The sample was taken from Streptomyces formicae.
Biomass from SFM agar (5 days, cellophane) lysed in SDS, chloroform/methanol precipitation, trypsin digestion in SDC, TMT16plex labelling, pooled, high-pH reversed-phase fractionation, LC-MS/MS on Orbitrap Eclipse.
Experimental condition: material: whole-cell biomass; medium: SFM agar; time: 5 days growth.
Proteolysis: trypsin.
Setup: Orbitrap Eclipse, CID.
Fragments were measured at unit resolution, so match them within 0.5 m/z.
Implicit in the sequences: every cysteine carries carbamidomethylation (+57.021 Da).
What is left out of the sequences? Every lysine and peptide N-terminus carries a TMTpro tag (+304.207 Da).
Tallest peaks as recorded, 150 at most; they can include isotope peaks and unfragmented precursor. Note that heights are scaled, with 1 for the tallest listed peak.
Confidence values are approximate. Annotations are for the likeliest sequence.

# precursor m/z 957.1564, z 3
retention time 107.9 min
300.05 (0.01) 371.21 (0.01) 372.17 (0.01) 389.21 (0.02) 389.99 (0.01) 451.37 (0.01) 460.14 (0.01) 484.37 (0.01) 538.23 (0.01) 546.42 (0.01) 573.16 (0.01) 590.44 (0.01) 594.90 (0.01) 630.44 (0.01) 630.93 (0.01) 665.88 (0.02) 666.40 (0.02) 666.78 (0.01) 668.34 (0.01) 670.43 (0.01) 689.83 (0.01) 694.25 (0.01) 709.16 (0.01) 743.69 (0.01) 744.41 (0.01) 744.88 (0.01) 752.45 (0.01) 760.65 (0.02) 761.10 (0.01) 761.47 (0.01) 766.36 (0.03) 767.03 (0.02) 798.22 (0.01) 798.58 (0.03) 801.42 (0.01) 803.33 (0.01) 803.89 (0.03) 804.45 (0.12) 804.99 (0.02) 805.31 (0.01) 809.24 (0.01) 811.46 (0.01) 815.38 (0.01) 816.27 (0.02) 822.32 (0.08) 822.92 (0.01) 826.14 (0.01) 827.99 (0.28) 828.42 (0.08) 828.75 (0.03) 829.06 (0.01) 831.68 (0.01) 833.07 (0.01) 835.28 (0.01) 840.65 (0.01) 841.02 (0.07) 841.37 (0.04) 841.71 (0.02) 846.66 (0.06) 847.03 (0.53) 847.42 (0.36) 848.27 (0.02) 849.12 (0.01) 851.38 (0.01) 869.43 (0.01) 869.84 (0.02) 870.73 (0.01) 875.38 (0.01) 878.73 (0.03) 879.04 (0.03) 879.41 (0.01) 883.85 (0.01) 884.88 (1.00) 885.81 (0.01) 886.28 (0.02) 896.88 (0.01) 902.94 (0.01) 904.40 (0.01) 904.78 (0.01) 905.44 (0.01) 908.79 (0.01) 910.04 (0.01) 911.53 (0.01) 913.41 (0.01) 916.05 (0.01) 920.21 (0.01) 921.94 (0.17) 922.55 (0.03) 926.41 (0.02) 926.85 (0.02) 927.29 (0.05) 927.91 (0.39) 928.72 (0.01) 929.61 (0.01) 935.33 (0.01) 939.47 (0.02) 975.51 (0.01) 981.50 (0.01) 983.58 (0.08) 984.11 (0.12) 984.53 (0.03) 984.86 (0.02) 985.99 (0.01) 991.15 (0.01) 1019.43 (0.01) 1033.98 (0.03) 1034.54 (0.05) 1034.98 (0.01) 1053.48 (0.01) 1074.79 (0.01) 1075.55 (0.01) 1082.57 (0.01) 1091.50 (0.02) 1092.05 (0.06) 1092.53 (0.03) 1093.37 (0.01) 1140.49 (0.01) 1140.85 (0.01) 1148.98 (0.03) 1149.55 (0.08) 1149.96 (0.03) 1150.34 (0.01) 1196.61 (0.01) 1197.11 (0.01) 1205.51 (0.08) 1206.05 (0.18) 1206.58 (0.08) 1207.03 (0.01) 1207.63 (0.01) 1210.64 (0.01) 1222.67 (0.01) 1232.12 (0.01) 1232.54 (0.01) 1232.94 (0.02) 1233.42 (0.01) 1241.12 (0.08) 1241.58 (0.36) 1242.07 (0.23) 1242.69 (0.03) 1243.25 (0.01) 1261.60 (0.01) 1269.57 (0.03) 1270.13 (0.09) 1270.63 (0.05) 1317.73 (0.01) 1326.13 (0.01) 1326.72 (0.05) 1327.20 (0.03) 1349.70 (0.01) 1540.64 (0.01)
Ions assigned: 389.21 (y4); 841.37 (y17²⁺); 926.41 (b15²⁺); 983.58 (b16²⁺ +N); 1033.98 (b17²⁺ +T); 1091.50 (b18²⁺ +D); 1148.98 (b19²⁺ +D); 1206.05 (b20²⁺ +L); 1241.58 (b21²⁺ +A); 1270.13 (b22²⁺ +G)
Proposed peptide: DAVWGELLAAGVDHLNTDDLAGLEA
Confidence: 90%
Also possible: none
Modified residues: only the fixed ones
Elemental formula: C120[13C]7H198N30[15N]2O43
Calculated mass: 2868.4466 Da
Mass error: +0.3 ppm
Share of listed intensity explained: 14%
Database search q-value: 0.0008
Source protein: Altered inheritance of mitochondria protein 6 (KY5_0770c, A0A291Q2Q2)
Residues: 257-281
Observed mass: 2868.447 Da